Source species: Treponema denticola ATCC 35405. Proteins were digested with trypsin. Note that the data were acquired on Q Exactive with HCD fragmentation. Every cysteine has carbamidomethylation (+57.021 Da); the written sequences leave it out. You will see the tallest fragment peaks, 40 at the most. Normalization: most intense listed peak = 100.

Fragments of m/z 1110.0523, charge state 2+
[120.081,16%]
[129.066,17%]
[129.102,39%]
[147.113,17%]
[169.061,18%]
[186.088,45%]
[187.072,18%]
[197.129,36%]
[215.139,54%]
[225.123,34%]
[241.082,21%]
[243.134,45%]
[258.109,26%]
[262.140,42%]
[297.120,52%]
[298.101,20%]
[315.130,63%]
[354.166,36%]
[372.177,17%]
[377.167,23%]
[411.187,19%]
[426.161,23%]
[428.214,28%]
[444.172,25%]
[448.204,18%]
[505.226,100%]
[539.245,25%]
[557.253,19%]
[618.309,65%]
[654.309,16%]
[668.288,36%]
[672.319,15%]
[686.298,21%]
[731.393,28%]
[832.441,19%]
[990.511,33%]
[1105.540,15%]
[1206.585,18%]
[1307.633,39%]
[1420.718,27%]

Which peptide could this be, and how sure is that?
#1 ELEGQEIITTDGTTLLGADDK - very high, 99%

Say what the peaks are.
129.066 internal-GA, 129.102 y1-H2O, 147.113 y1, 169.061 internal-EG-H2O, 186.088 internal-GQ, 187.072 internal-EG, 215.139 a2, 225.123 b2-H2O, 243.134 b2, 258.109 internal-QE, 262.140 y2, 297.120 internal-EGQ-H2O, 315.130 internal-EGQ, 354.166 b3-H2O, 372.177 b3, 377.167 y3, 411.187 b4-H2O, 428.214 internal-LEGQ, 444.172 internal-EGQE, 448.204 y4, 505.226 y5, 539.245 b5-H2O, 557.253 b5, 618.309 y6, 668.288 b6-H2O, 686.298 b6, 731.393 y7, 832.441 y8, 990.511 y10, 1105.540 y11, 1206.585 y12, 1307.633 y13, 1420.718 y14

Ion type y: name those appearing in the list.
y1, y2, y3, y4, y5, y6, y7, y8, y10, y11, y12, y13 and y14.

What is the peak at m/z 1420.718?
m/z 1420.718 is y14: the last 14 residues (ITTDGTTLLGADDK), charge 1+.